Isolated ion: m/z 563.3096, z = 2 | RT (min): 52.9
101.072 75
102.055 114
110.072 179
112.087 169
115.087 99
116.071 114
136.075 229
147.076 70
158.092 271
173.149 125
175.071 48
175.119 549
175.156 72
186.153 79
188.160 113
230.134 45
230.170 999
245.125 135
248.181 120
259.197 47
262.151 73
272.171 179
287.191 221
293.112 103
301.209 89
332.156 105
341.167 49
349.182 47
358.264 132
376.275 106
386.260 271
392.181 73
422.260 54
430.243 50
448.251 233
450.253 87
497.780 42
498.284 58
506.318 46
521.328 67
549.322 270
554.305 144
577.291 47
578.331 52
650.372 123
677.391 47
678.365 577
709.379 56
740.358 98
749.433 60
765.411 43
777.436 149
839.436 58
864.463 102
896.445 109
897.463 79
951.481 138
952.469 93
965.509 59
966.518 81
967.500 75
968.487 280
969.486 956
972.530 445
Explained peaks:
m/z 102.055: imm(E)
m/z 112.087: imm(R-NH3)
m/z 136.075: imm(Y)
m/z 147.076: internal SS-CO
m/z 158.092: y(1)-NH3
m/z 175.071: internal SS
m/z 175.119: y(1)
m/z 230.170: cleaved tag
m/z 245.125: y(2)-NH3
m/z 259.197: a(1)
m/z 262.151: y(2)
m/z 287.191: b(1)
m/z 293.112: internal YE
m/z 332.156: y(3)-NH3
m/z 349.182: y(3)
m/z 358.264: a(2)
m/z 386.260: b(2)
m/z 392.181: internal VYE
m/z 430.243: y(4)-H2O
m/z 448.251: y(4)
m/z 521.328: a(3)
m/z 549.322: b(3)
m/z 554.305: precursor-H2O^2+
m/z 577.291: y(5)
m/z 650.372: a(4)
m/z 678.365: b(4)
m/z 740.358: y(6)
m/z 749.433: a(5)
m/z 777.436: b(5)
m/z 864.463: b(6)
Best candidate: [+229.1629]-GVYEVSSR (99%)
Modifications: a TMT 6/10/11-plex tag on the N-terminus | Chemical formula: C46[13C]4H81N12[15N]O16 | Calculated monoisotopic mass: 1124.6029 Da | Precursor mass error: +1.6 ppm | Share of listed intensity explained: 56% | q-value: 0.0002 | Protein match: Fc gamma binding protein (FCGBP, A0A3Q2I7S8) | Residues: 2554-2561 | Species: Equus caballus | Precursor neutral mass: 1124.605 Da | Termini: one end was not made by the enzyme

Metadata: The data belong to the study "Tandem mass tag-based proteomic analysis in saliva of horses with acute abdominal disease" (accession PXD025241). Species: Equus caballus. Recorded for this sample: material: saliva; mixed conditions: acute abdominal disease and healthy horses with pooled internal standard. The protein sample was treated with trypsin for digestion. The peptides were measured on Q Exactive Plus.